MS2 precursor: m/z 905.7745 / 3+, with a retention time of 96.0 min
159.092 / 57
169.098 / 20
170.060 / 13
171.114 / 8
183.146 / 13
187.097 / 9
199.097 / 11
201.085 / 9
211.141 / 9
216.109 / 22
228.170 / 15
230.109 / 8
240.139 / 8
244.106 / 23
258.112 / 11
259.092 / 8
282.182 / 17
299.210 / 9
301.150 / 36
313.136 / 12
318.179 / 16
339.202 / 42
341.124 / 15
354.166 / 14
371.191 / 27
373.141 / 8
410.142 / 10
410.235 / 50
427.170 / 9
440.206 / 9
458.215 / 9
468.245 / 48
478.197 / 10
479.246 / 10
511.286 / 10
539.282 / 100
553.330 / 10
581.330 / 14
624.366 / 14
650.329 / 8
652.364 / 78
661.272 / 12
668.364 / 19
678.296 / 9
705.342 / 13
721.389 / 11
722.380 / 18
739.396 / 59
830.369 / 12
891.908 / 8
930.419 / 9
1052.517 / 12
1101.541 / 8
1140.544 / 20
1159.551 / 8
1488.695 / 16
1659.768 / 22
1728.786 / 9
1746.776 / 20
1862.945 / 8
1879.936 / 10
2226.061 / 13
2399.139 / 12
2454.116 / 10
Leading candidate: APLQELSPSEEEALRLDFSNNGWL
Match confidence: 90%
Monoisotopic mass: 2714.3188 Da | Explained intensity: 52% | Bond coverage: 8 of 23 | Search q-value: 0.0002 | Protein match: 4-hydroxy-2-oxoglutarate aldolase, mitochondrial (Hoga1, A6JHA2) | Protein positions: 298-321 | Measured neutral mass: 2714.302 Da
Fragment ions: W immonium 159.09 | b2 169.10 | b3 282.18 | y2 318.18 | internal-PLQ 339.20 | internal-LQE 371.19 | b4 410.24 | internal-PLQE 468.25 | a5 511.29 | b5 539.28 | internal-PLQEL 581.33 | a6 624.37 | b6 652.36 | internal-PLQELS 668.36 | b7-H2O 721.39 | b7-NH3 722.38 | b7 739.40 | b10 1052.52

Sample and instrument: Sample: Rattus norvegicus. Recorded for this sample: strain: Sprague-Dawley; material: liver tissue. Digestion enzyme: trypsin. Instrument | impact II.